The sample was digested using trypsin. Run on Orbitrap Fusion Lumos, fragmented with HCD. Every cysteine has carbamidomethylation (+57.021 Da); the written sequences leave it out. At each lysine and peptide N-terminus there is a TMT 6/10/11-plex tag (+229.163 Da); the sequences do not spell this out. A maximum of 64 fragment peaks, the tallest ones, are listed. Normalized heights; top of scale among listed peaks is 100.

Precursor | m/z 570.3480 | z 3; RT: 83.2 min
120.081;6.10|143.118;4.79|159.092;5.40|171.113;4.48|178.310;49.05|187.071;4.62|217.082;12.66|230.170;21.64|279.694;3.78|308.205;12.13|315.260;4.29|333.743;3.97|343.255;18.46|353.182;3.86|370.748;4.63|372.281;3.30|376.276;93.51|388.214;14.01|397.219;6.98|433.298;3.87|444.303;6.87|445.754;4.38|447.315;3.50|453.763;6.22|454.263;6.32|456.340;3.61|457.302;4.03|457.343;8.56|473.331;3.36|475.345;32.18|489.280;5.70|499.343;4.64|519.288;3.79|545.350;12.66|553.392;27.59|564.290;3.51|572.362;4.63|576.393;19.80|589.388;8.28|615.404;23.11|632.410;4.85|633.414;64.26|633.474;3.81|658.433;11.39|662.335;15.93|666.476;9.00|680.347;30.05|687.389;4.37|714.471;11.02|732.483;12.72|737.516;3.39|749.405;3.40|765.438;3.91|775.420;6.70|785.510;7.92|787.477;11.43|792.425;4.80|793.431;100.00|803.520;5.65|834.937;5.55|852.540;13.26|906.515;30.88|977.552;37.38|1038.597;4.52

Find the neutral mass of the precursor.
Multiplying (m/z − 1.00728) by 3 gives a neutral mass of 1708.022 Da.

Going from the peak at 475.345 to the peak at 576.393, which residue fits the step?
The step is 101.048; threonine (T) has residue mass 101.048 and matches it.

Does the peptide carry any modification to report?
No reportable modification.

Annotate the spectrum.
y1: 376.276
y2: 475.345
y3: 576.393
y4: 633.414
y5: 732.483
y6: 803.520
b4: 680.347
b5: 793.431
b6: 906.515
b7: 977.552
y3-H2O++: 279.694
y4-H2O: 615.404
y4-H2O++: 308.205
y5-H2O: 714.471
y6-H2O: 785.510
b4-H2O: 662.335
b5-H2O: 775.420
a5: 765.438
internal AV-CO: 143.118
internal AV: 171.113
whole tag: 230.170

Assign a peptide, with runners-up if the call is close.
EYGTLLAVGTVK, 0.99

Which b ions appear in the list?
b4, b5, b6 and b7.

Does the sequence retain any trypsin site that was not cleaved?
Zero.

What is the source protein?
Spliceosome-associated protein 130 A (SAP130A, P0DKL4), residues 897 to 908; it is shared, with other genes numbering 2.

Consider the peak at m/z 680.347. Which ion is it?
You are looking at b4 at m/z 680.347, which corresponds to the first 4 residues (EYGT), charge 1+.